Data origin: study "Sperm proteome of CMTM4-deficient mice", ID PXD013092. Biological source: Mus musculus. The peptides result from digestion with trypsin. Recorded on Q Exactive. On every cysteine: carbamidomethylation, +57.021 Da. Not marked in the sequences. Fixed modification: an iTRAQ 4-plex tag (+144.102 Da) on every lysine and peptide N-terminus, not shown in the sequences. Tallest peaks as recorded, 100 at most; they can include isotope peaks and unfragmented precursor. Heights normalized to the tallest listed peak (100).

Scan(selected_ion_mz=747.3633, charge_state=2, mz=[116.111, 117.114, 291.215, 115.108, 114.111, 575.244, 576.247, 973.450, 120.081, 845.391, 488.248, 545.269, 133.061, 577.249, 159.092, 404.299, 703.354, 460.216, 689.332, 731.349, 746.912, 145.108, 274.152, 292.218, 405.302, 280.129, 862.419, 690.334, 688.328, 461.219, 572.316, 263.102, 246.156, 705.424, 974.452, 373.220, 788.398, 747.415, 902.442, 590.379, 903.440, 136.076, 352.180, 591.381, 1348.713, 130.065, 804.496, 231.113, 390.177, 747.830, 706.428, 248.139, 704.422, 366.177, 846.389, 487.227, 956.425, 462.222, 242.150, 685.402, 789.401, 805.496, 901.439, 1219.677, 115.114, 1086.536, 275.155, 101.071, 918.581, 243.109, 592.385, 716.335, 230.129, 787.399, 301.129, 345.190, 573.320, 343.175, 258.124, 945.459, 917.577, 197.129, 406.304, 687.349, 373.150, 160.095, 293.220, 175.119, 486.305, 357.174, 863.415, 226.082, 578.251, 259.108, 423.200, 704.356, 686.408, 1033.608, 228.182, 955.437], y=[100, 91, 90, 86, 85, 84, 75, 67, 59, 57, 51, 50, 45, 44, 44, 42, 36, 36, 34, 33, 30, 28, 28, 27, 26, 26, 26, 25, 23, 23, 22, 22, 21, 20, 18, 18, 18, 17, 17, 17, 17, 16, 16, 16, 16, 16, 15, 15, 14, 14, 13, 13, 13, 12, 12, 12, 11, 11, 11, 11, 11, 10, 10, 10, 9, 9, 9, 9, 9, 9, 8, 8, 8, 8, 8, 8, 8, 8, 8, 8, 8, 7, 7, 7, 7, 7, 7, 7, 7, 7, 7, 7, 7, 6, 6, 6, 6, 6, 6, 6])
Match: LDDGWNQIQFN - 99%
Chemical formula: C64[13C]3H96N17[15N]O21 | Theoretical neutral mass: 1492.7068 Da | Intensity explained: 45% | Bonds covered: 9 of 10 | Protein: Cilia- and flagella-associated protein 20 (Cfap20, Q8BTU1) | Location: 125-135 | Observed mass: 1492.712 Da | Termini: one end was not made by the enzyme | Order not shown by the fragments: L1-D2
Ions assigned: 133.061 y1 | 280.129 y2 | 373.220 b2 | 488.248 b3 | 545.269 b4 | 731.349 b5 | 845.391 b6 | 973.450 b7 | 1086.536 b8 | 263.102 y2-NH3 | 390.177 y3-H2O | 955.437 b7-H2O | 956.425 b7-NH3 | 703.354 a5 | 945.459 a7 | 101.071 Imm-Q | 120.081 Imm-F | 159.092 Imm-W | 145.108 cleaved tag | 114.111 reporter ion | 115.108 reporter ion | 115.114 reporter ion | 116.111 reporter ion | 117.114 reporter ion | 160.095 Imm-W isotope | 704.356 a5 isotope | 846.389 b6 isotope | 974.452 b7 isotope